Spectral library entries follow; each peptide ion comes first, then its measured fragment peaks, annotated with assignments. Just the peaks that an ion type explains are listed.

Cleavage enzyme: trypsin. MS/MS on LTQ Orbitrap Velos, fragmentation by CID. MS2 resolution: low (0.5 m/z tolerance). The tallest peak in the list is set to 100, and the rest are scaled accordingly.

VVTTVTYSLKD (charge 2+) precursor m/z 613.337
199.07	10	b(2)
262.10	8	y(2)
300.14	5	b(3)
383.19	9	b(4)-H2O
401.28	6	b(4)
462.29	14	y(4)
482.19	22	b(5)-H2O
500.30	19	b(5)
514.26	16	y(9)²⁺
546.84	20	b(10)²⁺
564.00	7	y(10)²⁺
583.30	10	b(6)-H2O
601.44	15	b(6)
604.37	89	prec-H2O²⁺
625.30	15	y(5)
726.36	54	y(6)
727.41	7	y(6) 13C
746.46	6	b(7)-H2O
764.35	7	b(7)
825.40	18	y(7)
926.46	16	y(8)
946.45	26	b(9)-H2O
964.50	13	b(9)
1027.46	100	y(9)
1028.54	12	y(9) 13C
1092.63	6	b(10)
How sure: 0.99

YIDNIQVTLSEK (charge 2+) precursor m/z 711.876
249.14	16	a(2)
277.12	9	b(2)
363.21	16	y(3)
476.31	13	y(4)
489.28	8	b(4)-NH3
506.27	10	b(4)
577.34	45	y(5)
578.39	6	y(5) 13C
591.31	10	a(5)
602.37	20	b(5)-NH3
603.45	7	b(5)-NH3 13C
619.41	29	b(5)
620.37	6	b(5) 13C
630.53	8	y(11)²⁺
676.44	38	y(6)
677.41	7	y(6) 13C
730.44	9	b(6)-NH3
747.43	6	b(6)
786.58	9	y(7)-H2O
787.54	13	y(7)-NH3
804.52	100	y(7)
805.53	23	y(7) 13C
829.47	15	b(7)-NH3
830.47	5	b(7)-NH3 13C
846.49	11	b(7)
917.59	13	y(8)
918.61	6	y(8) 13C
930.56	5	b(8)-NH3
947.54	7	b(8)
1031.61	16	y(9)
1060.61	7	b(9)
1129.63	10	b(10)-H2O or y(10)-NH3
1146.64	81	y(10)
How sure: 0.99

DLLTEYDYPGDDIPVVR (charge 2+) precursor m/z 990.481
425.22	1	b(4)-H2O
443.25	1	b(4)
470.32	22	y(4)
471.31	3	y(4) 13C
554.32	4	b(5)-H2O
572.33	3	b(5)
583.43	5	y(5)
698.48	3	y(6)
699.43	2	y(6) 13C
717.33	4	b(6)-H2O
735.32	4	b(6)
813.54	2	y(7)
832.43	4	b(7)-H2O
850.41	6	b(7)
851.42	2	b(7) 13C
870.50	4	y(8)
871.52	1	y(8) 13C
876.67	4	y(15)²⁺
967.59	100	y(9)
968.54	35	y(9) 13C
995.47	4	b(8)-H2O
996.51	2	b(8)-H2O 13C
1013.45	12	b(8)
1014.48	5	b(8) 13C
1130.62	19	y(10)
1131.60	9	y(10) 13C
1245.61	15	y(11)
1246.61	8	y(11) 13C
1408.65	13	y(12)
1409.63	7	y(12) 13C
1492.62	3	b(13)-H2O
1493.61	2	b(13)-H2O 13C
1510.64	13	b(13)
1511.62	9	b(13) 13C
1537.80	4	y(13)
1538.67	2	y(13) 13C
1638.80	2	y(14)
1639.67	2	y(14) 13C
1805.80	2	b(16)
1806.86	2	b(16) 13C
How sure: 0.99

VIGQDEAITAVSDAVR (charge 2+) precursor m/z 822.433
345.09	42	y(3)
460.31	23	y(4)
547.28	89	y(5)
646.31	75	y(6)
688.02	21	y(13)²⁺
696.30	21	b(7)-NH3
713.30	33	b(7)
717.41	100	y(7)
808.33	37	b(8)-H2O
813.00	99	prec-H2O²⁺
931.46	86	y(9)
932.48	24	y(9) 13C
984.50	22	y(10)-H2O
998.62	38	b(10)
1002.53	82	y(10)
1097.54	38	b(11)
1246.60	57	y(12)
1431.67	46	y(14)
How sure: 0.99